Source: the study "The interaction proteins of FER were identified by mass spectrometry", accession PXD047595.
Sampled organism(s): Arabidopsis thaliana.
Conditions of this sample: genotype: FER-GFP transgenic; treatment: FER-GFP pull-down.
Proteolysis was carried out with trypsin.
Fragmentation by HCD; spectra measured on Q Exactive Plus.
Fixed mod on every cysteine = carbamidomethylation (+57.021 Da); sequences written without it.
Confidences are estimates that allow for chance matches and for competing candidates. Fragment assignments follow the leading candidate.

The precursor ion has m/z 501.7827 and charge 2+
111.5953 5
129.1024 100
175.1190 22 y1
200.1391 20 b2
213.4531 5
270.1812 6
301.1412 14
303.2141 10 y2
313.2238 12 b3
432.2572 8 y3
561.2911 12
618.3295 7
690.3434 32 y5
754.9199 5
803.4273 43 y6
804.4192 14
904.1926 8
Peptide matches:
- AKIEEEKR | 0.99
Mods: none
Chemical formula: C42H75N13O15
Theoretical neutral mass: 1001.5506 Da
Bonds covered: 5 of 7
Residues the ladder does not order: A1-K2